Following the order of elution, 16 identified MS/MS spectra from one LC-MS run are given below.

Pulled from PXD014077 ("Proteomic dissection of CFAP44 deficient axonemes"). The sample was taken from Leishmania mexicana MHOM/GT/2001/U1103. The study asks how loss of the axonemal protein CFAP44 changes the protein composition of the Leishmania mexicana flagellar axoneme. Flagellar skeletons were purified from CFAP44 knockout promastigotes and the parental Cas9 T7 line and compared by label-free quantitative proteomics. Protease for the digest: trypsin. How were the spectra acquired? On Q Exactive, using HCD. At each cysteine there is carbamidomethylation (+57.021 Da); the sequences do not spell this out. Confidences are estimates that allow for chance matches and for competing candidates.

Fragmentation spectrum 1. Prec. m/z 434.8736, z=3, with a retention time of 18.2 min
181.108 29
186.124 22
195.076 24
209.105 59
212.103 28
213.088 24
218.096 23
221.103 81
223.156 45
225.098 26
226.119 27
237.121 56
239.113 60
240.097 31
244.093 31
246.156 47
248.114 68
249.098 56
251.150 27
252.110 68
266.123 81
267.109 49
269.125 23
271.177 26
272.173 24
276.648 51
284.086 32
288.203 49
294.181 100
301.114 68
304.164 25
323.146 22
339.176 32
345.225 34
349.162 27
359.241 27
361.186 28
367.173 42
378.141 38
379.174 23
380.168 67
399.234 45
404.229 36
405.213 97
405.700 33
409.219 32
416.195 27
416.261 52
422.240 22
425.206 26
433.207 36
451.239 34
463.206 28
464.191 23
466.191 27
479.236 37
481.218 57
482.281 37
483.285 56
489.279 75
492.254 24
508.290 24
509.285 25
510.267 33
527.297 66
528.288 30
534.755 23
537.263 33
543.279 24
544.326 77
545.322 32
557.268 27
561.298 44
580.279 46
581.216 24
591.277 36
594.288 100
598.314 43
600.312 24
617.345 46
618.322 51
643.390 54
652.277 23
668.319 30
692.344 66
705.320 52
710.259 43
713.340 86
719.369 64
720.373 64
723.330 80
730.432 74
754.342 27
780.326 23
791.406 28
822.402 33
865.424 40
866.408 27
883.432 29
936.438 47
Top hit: TGAHNVEGDQFK
Conf.: very high, 99%
Modified residues: none
Matched intensity: 21%
Backbone bonds with an ion: 7 of 11
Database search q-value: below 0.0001
Explained peaks: 212.103 [b3-H2O]; 294.181 [y2]; 339.176 [a4]; 349.162 [b4-H2O]; 367.173 [b4]; 404.229 [y3-H2O]; 405.213 [y3-NH3]; 422.240 [y3]; 463.206 [b5-H2O]; 464.191 [b5-NH3]; 481.218 [b5]; 537.263 [y4]; 580.279 [b6]; 594.288 [y5]; 705.320 [y6-H2O]; 723.330 [y6]; 822.402 [y7]; 936.438 [y8]

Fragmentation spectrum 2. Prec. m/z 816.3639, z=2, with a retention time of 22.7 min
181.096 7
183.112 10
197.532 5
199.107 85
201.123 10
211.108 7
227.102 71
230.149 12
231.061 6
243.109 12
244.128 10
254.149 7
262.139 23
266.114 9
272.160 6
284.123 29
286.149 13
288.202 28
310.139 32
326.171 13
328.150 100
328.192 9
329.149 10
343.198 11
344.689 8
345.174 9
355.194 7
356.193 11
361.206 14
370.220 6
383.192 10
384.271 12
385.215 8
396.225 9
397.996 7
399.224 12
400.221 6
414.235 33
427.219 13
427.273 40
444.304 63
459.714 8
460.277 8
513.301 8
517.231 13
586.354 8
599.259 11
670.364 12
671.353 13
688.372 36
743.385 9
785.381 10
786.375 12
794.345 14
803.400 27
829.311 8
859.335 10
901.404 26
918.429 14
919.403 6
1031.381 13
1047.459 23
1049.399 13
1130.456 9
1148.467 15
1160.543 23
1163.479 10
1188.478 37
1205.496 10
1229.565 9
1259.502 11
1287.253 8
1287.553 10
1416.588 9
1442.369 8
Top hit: TPEVGDDDDEDLRR
Conf.: very high, 98%
Modified residues: none
Matched intensity: 58%
Backbone bonds with an ion: 9 of 13
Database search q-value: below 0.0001
Explained peaks: 181.096 [b2-H2O]; 199.107 [b2]; 227.102 [int(PE)]; 231.061 [int(DD)]; 310.139 [b3-H2O]; 326.171 [int(PEV)]; 328.150 [b3]; 383.192 [int(PEVG)]; 399.224 [a4]; 427.219 [b4]; 427.273 [y3-NH3]; 444.304 [y3]; 459.714 [y7 2+]; 517.231 [y8 2+]; 599.259 [b6]; 670.364 [y5-H2O]; 671.353 [y5-NH3]; 688.372 [y5]; 785.381 [y6-H2O]; 786.375 [y6-NH3]; 803.400 [y6]; 829.311 [b8]; 901.404 [y7-NH3]; 918.429 [y7]; 1130.456 [y9-H2O]; 1148.467 [y9]; 1188.478 [y10-NH3]; 1205.496 [y10]; 1287.553 [y11-NH3]; 1416.588 [y12-NH3]
Likely co-fragmented peptide: SGVTKLDEAQENVDK, charge 2, m/z 816.91; its peaks: 244.128 [b3]; 262.139 [y2]; 345.174 [b4]; 361.206 [y3]; 586.354 [b6]; 1047.459 [y9]; 1160.543 [y10]

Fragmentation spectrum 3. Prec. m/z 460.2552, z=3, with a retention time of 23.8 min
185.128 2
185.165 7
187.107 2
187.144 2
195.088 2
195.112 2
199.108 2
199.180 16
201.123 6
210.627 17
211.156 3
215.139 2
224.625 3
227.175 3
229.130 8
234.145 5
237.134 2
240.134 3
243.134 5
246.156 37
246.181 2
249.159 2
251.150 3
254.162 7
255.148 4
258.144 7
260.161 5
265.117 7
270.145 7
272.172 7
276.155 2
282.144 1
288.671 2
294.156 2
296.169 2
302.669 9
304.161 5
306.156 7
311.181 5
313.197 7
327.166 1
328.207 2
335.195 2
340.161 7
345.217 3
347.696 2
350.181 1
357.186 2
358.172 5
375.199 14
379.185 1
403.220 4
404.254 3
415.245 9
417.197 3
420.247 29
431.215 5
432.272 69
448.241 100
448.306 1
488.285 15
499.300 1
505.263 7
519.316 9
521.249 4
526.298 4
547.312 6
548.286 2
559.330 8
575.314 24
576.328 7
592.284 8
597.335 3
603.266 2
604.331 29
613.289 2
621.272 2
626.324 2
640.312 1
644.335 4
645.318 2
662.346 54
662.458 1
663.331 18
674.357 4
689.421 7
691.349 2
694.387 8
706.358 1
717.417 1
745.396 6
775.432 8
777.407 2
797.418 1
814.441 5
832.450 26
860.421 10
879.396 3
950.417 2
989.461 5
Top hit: PRGHVGLSSIEAR
Conf.: very high, 99%
Modified residues: none
Matched intensity: 56%
Backbone bonds with an ion: 10 of 12
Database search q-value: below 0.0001
Explained peaks: 195.088 [int(GH)]; 201.123 [int(LS)]; 215.139 [int(IE-CO)]; 224.625 [b4 2+]; 229.130 [y2-NH3]; 237.134 [b2-NH3]; 240.134 [int(GLS-H2O)]; 243.134 [int(IE)]; 246.156 [y2]; 254.162 [b2]; 258.144 [int(GLS)]; 294.156 [b3-NH3]; 302.669 [b6 2+]; 311.181 [b3]; 357.186 [y3-H2O]; 358.172 [y3-NH3]; 375.199 [y3]; 417.197 [int(SSIE)]; 420.247 [a4]; 431.215 [b4-NH3]; 448.241 [b4]; 488.285 [y4]; 519.316 [a5]; 547.312 [b5]; 575.314 [y5]; 604.331 [b6]; 644.335 [y6-H2O]; 645.318 [y6-NH3]; 662.346 [y6]; 689.421 [a7]; 717.417 [b7]; 775.432 [y7]; 814.441 [y8-H2O]; 832.450 [y8]

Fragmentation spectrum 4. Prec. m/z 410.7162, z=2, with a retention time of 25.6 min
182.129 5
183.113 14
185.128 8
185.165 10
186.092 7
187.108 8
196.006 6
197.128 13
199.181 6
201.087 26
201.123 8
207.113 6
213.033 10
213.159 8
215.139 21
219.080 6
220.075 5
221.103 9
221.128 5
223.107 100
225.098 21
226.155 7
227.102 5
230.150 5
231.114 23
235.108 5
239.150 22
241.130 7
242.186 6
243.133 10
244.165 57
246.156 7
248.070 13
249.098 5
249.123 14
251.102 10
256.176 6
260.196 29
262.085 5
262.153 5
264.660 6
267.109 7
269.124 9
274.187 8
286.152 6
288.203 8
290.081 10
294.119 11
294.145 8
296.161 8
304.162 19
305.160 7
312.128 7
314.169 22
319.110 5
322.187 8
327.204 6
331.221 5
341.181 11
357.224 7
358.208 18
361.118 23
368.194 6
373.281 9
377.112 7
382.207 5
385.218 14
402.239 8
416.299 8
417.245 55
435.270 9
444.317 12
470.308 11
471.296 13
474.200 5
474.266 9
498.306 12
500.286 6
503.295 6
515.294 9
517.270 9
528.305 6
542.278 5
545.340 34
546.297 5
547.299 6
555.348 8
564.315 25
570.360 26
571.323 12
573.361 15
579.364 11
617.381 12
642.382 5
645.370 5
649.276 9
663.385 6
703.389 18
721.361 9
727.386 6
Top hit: SCEALLK
Conf.: high, 90%
Modified residues: only the fixed ones
Matched intensity: 9%
Backbone bonds with an ion: 4 of 6
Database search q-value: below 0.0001
Explained peaks: 220.075 [a2]; 242.186 [y2-H2O]; 248.070 [b2]; 260.196 [y2]; 373.281 [y3]; 377.112 [b3]; 444.317 [y4]; 555.348 [y5-H2O]; 573.361 [y5]

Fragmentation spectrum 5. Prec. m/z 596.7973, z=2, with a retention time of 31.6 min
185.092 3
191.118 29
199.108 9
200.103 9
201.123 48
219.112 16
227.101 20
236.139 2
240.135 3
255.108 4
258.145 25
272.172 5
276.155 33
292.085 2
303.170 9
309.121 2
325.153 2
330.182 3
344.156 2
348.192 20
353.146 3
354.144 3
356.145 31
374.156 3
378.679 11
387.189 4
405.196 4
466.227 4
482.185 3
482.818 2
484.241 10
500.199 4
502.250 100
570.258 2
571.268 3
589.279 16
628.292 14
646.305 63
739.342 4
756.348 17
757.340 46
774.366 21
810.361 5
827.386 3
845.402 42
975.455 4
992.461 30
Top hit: SIFAQGSPEEK
Conf.: very high, 99%
Modified residues: none
Matched intensity: 91%
Backbone bonds with an ion: 8 of 10
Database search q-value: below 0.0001
Explained peaks: 185.092 [int(SP)]; 191.118 [int(FA-CO)]; 199.108 [int(PE-CO)]; 200.103 [int(AQ)]; 201.123 [b2]; 219.112 [int(FA)]; 227.101 [int(PE)]; 258.145 [y2-H2O]; 276.155 [y2]; 330.182 [b3-H2O]; 344.156 [int(AQGS)]; 348.192 [b3]; 356.145 [int(PEE)]; 378.679 [y7-H2O 2+]; 387.189 [y3-H2O]; 405.196 [y3]; 484.241 [y4-H2O]; 502.250 [y4]; 571.268 [y5-H2O]; 589.279 [y5]; 628.292 [y6-H2O]; 646.305 [y6]; 756.348 [y7-H2O]; 757.340 [y7-NH3]; 774.366 [y7]; 827.386 [y8-H2O]; 845.402 [y8]; 975.455 [y9-NH3]; 992.461 [y9]

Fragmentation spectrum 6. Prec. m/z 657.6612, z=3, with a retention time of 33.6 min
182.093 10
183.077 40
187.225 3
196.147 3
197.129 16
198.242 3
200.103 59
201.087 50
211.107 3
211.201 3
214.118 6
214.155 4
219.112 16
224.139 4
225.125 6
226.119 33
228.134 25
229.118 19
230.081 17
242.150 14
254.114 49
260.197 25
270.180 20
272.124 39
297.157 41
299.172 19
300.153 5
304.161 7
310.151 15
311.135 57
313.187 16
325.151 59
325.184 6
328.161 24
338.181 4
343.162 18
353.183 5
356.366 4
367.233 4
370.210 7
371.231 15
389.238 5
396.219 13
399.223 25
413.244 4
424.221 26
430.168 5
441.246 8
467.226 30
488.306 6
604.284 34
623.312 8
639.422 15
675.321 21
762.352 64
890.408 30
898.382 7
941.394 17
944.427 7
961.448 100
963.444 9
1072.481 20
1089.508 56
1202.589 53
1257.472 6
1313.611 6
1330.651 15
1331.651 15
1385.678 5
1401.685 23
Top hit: EAAAVQAQLQAQSAHYER
Conf.: very high, 99%
Modified residues: none
Matched intensity: 67%
Backbone bonds with an ion: 14 of 17
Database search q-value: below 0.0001
Explained peaks: 183.077 [b2-H2O]; 200.103 [int(QA)]; 201.087 [b2]; 214.118 [int(AAA)]; 214.155 [int(QL-CO)]; 228.134 [int(VQ)]; 242.150 [int(QL)]; 254.114 [b3-H2O]; 272.124 [b3]; 299.172 [int(AVQ)]; 304.161 [y2]; 313.187 [int(AQL)]; 325.151 [b4-H2O]; 328.161 [int(QAQ)]; 343.162 [b4]; 370.210 [int(QLQ)]; 424.221 [b5-H2O]; 441.246 [int(QAQL)]; 467.226 [y3]; 604.284 [y4]; 623.312 [b7-H2O]; 675.321 [y5]; 762.352 [y6]; 890.408 [y7]; 944.427 [y8-NH3]; 961.448 [y8]; 1072.481 [y9-NH3]; 1089.508 [y9]; 1202.589 [y10]; 1330.651 [y11]; 1331.651 [y11 M+1]; 1401.685 [y12]

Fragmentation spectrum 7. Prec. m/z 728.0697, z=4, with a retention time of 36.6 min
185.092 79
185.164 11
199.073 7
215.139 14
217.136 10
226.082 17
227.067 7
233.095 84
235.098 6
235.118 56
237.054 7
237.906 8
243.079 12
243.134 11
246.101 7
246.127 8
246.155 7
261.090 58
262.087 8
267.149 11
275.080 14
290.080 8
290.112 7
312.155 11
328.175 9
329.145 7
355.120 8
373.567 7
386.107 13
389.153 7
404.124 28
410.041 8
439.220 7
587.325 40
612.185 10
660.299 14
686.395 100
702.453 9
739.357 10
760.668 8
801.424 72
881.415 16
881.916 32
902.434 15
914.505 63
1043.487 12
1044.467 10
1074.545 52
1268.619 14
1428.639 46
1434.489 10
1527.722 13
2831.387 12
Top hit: EMIENCENQPHVCGHCLDVNVQAR
Conf.: high, 90%
Modified residues: only the fixed ones
Matched intensity: 68%
Backbone bonds with an ion: 11 of 23
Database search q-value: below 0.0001
Explained peaks: 215.139 [int(IE-CO)]; 233.095 [a2]; 235.118 [int(PH)]; 243.079 [b2-H2O]; 243.134 [int(IE)]; 246.155 [y2]; 261.090 [b2]; 262.087 [int(CE-CO)]; 275.080 [int(NC)]; 290.080 [int(CE)]; 329.145 [int(DVN)]; 355.120 [int(CGH)]; 404.124 [int(ENC)]; 587.325 [y5]; 686.395 [y6]; 801.424 [y7]; 881.415 [y15 2+]; 881.916 [y15 2+ M+1]; 914.505 [y8]; 1074.545 [y9]; 1268.619 [y11]; 1428.639 [y12]; 1527.722 [y13]

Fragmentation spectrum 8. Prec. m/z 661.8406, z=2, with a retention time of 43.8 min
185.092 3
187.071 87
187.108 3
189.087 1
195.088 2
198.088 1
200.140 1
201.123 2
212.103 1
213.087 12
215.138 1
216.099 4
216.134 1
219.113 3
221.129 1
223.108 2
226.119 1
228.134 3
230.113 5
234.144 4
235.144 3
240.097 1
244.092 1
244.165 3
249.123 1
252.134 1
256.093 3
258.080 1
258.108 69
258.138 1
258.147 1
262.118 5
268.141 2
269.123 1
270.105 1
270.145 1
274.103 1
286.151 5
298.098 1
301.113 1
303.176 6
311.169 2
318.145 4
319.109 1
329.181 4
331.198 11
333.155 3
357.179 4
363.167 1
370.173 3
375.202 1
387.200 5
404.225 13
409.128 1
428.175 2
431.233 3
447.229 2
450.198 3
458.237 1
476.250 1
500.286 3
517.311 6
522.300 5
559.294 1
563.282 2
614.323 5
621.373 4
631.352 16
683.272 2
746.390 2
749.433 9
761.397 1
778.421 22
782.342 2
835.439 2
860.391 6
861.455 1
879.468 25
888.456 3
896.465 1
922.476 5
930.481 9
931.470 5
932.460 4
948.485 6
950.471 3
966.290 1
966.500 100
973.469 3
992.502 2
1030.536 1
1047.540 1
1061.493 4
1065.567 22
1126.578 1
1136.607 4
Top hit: DAAVSTFNLTQR
Conf.: very high, 99%
Modified residues: none
Matched intensity: 72%
Backbone bonds with an ion: 9 of 11
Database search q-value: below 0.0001
Explained peaks: 187.071 [b2]; 187.108 [int(VS)]; 189.087 [int(ST)]; 200.140 [int(NL-CO)]; 215.138 [int(LT)]; 221.129 [int(TF-CO)]; 228.134 [int(NL)]; 230.113 [a3]; 240.097 [b3-H2O]; 249.123 [int(TF)]; 258.108 [b3]; 262.118 [int(FN)]; 286.151 [y2-NH3]; 303.176 [y2]; 329.181 [a4]; 357.179 [b4]; 363.167 [int(TFN)]; 375.202 [int(FNL)]; 387.200 [y3-NH3]; 404.225 [y3]; 431.233 [y7-H2O 2+]; 450.198 [int(STFN)]; 476.250 [int(TFNL)]; 500.286 [y4-NH3]; 517.311 [y4]; 614.323 [y5-NH3]; 631.352 [y5]; 761.397 [y6-NH3]; 778.421 [y6]; 861.455 [y7-H2O]; 879.468 [y7]; 948.485 [y8-H2O]; 966.500 [y8]; 1065.567 [y9]; 1136.607 [y10]

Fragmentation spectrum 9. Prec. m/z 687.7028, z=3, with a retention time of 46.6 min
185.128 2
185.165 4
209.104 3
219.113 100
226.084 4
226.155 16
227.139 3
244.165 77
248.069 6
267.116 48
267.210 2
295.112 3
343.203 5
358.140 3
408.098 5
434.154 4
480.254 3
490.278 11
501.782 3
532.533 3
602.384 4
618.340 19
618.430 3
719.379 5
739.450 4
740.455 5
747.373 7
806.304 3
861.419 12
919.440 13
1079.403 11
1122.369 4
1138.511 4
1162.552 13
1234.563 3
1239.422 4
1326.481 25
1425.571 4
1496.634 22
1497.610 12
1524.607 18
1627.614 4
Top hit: RSVFQENYNLAHTQLLK
Conf.: high, 90%
Modified residues: none
Matched intensity: 15%
Backbone bonds with an ion: 8 of 16
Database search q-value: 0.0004
Explained peaks: 343.203 [b3]; 490.278 [b4]; 602.384 [y5]; 618.340 [b5]; 719.379 [a6]; 739.450 [y6]; 747.373 [b6]; 861.419 [b7]; 1138.511 [b9]; 1234.563 [b10-NH3]

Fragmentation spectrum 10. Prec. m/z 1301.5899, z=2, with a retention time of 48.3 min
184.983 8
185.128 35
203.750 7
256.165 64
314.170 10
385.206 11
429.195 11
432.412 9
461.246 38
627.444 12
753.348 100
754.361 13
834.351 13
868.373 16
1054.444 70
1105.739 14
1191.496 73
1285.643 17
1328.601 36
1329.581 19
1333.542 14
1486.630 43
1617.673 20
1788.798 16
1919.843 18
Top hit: LAALEADMGLMGTHHGEDYEASQR
Conf.: high, 90%
Modified residues: none
Matched intensity: 72%
Backbone bonds with an ion: 9 of 23
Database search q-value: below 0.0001
Explained peaks: 185.128 [b2]; 256.165 [b3]; 314.170 [int(ALE)]; 385.206 [int(AALE)]; 429.195 [int(LEAD)]; 461.246 [y4]; 753.348 [y6]; 868.373 [y7]; 1054.444 [y9]; 1191.496 [y10]; 1486.630 [y13]; 1617.673 [y14]

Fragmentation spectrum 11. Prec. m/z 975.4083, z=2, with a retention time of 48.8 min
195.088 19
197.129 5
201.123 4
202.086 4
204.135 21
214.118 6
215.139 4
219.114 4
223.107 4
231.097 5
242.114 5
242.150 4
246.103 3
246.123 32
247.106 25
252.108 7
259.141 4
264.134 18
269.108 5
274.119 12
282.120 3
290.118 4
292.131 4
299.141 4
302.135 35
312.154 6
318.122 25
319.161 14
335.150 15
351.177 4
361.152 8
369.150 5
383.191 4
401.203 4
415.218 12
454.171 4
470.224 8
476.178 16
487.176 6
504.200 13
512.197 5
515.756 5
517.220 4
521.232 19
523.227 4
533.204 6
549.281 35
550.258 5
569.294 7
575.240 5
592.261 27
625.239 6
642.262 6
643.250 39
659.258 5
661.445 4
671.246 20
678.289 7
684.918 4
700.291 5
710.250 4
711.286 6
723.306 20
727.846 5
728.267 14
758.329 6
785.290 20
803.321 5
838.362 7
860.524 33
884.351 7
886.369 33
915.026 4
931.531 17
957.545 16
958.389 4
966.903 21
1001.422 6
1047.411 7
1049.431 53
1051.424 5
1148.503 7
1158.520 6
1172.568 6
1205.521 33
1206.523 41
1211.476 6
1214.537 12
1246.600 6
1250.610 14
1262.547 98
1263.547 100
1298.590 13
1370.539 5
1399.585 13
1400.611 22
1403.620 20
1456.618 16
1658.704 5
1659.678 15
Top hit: QYSDGHGGVYYMAWCR
Conf.: very high, 99%
Modified residues: only the fixed ones
Matched intensity: 54%
Backbone bonds with an ion: 12 of 15
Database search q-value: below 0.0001
Explained peaks: 195.088 [int(GH)]; 214.118 [int(GGV)]; 252.108 [int(GHG)]; 264.134 [a2]; 274.119 [b2-H2O]; 292.131 [b2]; 318.122 [y2-NH3]; 335.150 [y2]; 351.177 [int(HGGV)]; 361.152 [b3-H2O]; 476.178 [b4-H2O]; 504.200 [y3-NH3]; 521.232 [y3]; 533.204 [b5-H2O]; 575.240 [y4-NH3]; 592.261 [y4]; 671.246 [b6-NH3]; 723.306 [y5]; 728.267 [b7-NH3]; 785.290 [b8-NH3]; 884.351 [b9-NH3]; 886.369 [y6]; 966.903 [parent-NH3 2+]; 1047.411 [b10-NH3]; 1049.431 [y7]; 1148.503 [y8]; 1205.521 [y9]; 1206.523 [y9 M+1]; 1262.547 [y10]; 1263.547 [y10 M+1]; 1399.585 [y11]; 1456.618 [y12]; 1658.704 [y14]

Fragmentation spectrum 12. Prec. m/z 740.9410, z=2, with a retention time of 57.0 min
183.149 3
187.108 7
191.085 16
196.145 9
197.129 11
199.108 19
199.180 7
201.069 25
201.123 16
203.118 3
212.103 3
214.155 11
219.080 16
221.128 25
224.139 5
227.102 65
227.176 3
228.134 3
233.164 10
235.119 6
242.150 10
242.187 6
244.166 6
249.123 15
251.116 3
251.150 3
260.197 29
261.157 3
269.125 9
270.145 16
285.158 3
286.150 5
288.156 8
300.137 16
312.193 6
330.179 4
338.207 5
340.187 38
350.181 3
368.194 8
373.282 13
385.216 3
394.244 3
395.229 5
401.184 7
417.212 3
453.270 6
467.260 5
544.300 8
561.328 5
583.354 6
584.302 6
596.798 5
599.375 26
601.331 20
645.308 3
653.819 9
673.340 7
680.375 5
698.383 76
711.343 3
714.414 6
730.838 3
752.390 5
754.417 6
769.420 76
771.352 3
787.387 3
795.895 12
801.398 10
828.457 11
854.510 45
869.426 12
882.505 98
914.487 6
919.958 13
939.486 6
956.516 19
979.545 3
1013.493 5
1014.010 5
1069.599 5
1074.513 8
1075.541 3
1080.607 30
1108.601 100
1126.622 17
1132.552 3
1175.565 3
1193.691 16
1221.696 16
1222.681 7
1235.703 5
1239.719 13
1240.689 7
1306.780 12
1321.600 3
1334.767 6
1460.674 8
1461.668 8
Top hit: ERVVVDAIPEILK
Conf.: high, 85%
Alternative assignments: anything else [very low, 15%]
Modified residues: none
Matched intensity: 47%
Backbone bonds with an ion: 9 of 12
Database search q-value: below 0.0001
Explained peaks: 242.187 [y2-H2O]; 260.197 [y2]; 269.125 [b2-NH3]; 286.150 [b2]; 340.187 [int(IPE)]; 368.194 [b3-NH3]; 373.282 [y3]; 385.216 [b3]; 453.270 [int(IPEI)]; 467.260 [b4-NH3]; 583.354 [b5]; 599.375 [y5]; 680.375 [b6-H2O]; 698.383 [b6]; 752.390 [b7-NH3]; 769.420 [b7]; 854.510 [a8]; 882.505 [b8]; 1080.607 [a10]; 1108.601 [b10]; 1306.780 [a12]; 1334.767 [b12]

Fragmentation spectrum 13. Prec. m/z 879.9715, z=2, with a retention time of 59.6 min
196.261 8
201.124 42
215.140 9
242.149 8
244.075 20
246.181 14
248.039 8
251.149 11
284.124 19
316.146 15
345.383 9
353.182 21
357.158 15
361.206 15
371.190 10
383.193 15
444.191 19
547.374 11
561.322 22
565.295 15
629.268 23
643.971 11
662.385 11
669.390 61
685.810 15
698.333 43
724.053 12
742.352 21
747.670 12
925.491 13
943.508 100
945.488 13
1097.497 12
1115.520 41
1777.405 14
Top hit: SLCTLQIPEGVTVDVK
Conf.: high, 90%
Modified residues: only the fixed ones
Matched intensity: 37%
Backbone bonds with an ion: 5 of 15
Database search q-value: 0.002
Explained peaks: 201.124 [b2]; 246.181 [y2]; 284.124 [int(PEG)]; 361.206 [y3]; 383.193 [int(PEGV)]; 444.191 [b4-H2O]; 561.322 [y5]; 925.491 [y9-H2O]; 943.508 [y9]

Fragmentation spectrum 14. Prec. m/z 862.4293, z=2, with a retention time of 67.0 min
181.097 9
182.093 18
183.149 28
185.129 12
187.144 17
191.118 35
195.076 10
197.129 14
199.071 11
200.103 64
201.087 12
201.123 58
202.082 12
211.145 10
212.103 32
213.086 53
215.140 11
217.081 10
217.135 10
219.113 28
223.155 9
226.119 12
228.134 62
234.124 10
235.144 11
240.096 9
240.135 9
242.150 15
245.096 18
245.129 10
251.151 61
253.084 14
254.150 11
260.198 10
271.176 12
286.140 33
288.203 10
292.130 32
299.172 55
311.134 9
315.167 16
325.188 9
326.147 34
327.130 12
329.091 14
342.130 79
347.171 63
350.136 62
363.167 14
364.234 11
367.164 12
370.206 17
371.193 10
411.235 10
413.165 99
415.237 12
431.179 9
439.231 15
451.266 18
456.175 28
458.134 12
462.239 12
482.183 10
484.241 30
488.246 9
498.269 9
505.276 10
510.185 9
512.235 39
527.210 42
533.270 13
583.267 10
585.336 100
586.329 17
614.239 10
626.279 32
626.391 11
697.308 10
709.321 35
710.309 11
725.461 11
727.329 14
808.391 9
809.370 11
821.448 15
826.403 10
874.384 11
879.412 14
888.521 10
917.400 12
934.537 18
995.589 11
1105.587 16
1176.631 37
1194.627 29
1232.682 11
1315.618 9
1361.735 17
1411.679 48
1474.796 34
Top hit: ALQGCEMLQELYLR
Conf.: high, 90%
Modified residues: only the fixed ones
Matched intensity: 12%
Backbone bonds with an ion: 8 of 13
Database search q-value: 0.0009
Explained peaks: 185.129 [b2]; 271.176 [y2-NH3]; 288.203 [y2]; 370.206 [b4]; 451.266 [y3]; 512.235 [b5-H2O]; 821.448 [y6]; 934.537 [y7]; 1176.631 [y9-H2O]; 1194.627 [y9]; 1411.679 [y11]

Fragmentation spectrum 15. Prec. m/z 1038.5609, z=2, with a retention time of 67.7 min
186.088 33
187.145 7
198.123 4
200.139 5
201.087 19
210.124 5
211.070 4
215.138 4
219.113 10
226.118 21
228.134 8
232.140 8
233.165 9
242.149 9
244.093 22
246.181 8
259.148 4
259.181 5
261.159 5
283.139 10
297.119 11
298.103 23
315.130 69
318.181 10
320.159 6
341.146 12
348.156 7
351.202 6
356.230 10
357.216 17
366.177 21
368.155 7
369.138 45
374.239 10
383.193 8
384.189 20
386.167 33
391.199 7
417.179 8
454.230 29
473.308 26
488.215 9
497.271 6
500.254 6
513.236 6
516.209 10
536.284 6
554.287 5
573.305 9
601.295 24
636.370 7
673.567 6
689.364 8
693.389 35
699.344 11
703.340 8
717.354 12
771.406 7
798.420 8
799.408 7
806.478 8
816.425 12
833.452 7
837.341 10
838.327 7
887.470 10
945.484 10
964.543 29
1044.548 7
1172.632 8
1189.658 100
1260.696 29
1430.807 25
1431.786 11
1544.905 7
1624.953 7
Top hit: ANEAFLGLAPQGTLGYVQVK
Conf.: very high, 99%
Modified residues: none
Matched intensity: 73%
Backbone bonds with an ion: 14 of 19
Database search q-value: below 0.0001
Explained peaks: 186.088 [b2]; 187.145 [int(TL-CO)]; 198.123 [int(PQ-CO)]; 200.139 [int(VQ-CO)]; 201.087 [int(EA)]; 215.138 [int(TL)]; 219.113 [int(AF)]; 226.118 [int(PQ)]; 228.134 [int(VQ)]; 233.165 [int(FL-CO)]; 242.149 [int(GLA)]; 244.093 [int(NE)]; 246.181 [y2]; 261.159 [int(FL)]; 283.139 [int(PQG)]; 297.119 [b3-H2O]; 298.103 [b3-NH3]; 315.130 [b3]; 318.181 [int(FLG)]; 320.159 [int(GYV)]; 348.156 [int(EAF)]; 356.230 [y3-H2O]; 357.216 [y3-NH3]; 368.155 [b4-H2O]; 369.138 [b4-NH3]; 374.239 [y3]; 384.189 [int(PQGT)]; 386.167 [b4]; 391.199 [int(YVQ)]; 473.308 [y4]; 497.271 [int(PQGTL)]; 516.209 [b5-NH3]; 636.370 [y5]; 693.389 [y6]; 703.340 [b7]; 798.420 [b8-H2O]; 806.478 [y7]; 816.425 [b8]; 887.470 [b9]; 964.543 [y9]; 1172.632 [y11-NH3]; 1189.658 [y11]; 1260.696 [y12]; 1430.807 [y14]

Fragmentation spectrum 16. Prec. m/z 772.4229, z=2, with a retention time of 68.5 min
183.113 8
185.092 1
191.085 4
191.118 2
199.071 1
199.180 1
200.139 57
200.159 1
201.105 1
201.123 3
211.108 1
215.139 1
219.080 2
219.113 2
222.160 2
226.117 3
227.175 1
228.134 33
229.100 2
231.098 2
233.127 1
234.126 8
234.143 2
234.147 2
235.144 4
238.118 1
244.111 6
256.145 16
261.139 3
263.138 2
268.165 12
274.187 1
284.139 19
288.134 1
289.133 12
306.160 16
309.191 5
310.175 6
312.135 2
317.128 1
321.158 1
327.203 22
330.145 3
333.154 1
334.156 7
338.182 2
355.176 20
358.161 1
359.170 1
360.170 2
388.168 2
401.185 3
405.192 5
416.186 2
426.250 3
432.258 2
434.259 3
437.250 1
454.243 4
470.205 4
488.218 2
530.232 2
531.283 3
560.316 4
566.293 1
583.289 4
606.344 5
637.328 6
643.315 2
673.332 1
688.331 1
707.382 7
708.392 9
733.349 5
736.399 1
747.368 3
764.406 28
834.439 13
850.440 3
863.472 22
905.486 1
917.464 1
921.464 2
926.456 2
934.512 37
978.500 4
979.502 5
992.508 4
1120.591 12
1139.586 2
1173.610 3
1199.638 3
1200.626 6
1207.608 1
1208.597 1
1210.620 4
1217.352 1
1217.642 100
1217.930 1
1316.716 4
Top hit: NLVPWAVGFQGTVR
Conf.: very high, 99%
Modified residues: none
Matched intensity: 64%
Backbone bonds with an ion: 10 of 13
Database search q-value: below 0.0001
Explained peaks: 183.113 [int(TV-H2O)]; 200.139 [a2]; 201.123 [int(TV)]; 211.108 [b2-NH3]; 228.134 [b2]; 256.145 [int(PW-CO)]; 274.187 [y2]; 284.139 [int(PW)]; 309.191 [b3-H2O]; 310.175 [b3-NH3]; 327.203 [b3]; 333.154 [int(GFQ)]; 355.176 [int(PWA)]; 432.258 [y4]; 454.243 [int(VPWA)]; 560.316 [y5]; 707.382 [y6]; 764.406 [y7]; 863.472 [y8]; 934.512 [y9]; 1120.591 [y10]; 1199.638 [y11-H2O]; 1200.626 [y11-NH3]; 1217.642 [y11]; 1316.716 [y12]